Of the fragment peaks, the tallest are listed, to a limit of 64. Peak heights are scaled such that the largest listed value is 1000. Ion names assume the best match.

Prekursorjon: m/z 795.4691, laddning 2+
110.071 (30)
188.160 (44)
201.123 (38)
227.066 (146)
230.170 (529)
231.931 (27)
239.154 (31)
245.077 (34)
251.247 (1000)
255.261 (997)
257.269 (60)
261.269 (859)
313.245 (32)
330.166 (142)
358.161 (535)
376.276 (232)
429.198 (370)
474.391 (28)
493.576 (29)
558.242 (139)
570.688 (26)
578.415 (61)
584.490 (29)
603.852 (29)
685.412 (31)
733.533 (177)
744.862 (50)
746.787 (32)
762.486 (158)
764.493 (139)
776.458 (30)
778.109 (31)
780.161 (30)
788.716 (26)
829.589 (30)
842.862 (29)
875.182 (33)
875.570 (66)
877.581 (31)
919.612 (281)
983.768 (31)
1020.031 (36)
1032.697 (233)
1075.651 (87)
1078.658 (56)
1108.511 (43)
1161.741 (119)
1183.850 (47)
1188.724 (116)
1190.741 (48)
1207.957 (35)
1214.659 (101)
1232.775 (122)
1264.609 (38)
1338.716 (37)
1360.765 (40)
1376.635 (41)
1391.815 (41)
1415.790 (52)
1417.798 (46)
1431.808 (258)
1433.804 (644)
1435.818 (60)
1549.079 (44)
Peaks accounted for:
  227.066 b2-18
  230.170 intact tag
  245.077 b2
  330.166 a3
  358.161 b3
  376.276 y1
  429.198 b4
  558.242 b5
  733.533 y2
  919.612 y3
  1032.697 y4
  1161.741 y5
  1214.659 b8
  1232.775 y6
Call: [Acetyl]-SDLAELWK[TMT6plex]K[TMT6plex] [99%]
Theoretical neutral mass: 1588.9230 Da | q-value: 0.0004 | Protein: Arginine kinase (MGAL_10B039074, A0A8B6G3L2) | Order not shown by the fragments: S1-D2

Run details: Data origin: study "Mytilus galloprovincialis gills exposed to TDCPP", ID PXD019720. Sample origin: Mytilus galloprovincialis. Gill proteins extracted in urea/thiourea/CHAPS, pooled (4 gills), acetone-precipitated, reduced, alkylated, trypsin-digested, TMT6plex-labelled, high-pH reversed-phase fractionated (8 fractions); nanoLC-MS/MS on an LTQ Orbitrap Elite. Experimental condition: run type: fraction series; material: gills; mixed conditions: control, solvent control (acetone) and TDCPP 10 µg/L at 7 and 28 days; extract: high pH reversed-phase peptide fraction; fraction: fraction 5. Enzymatic digestion was performed using trypsin. Instrument of acquisition: LTQ Orbitrap Elite.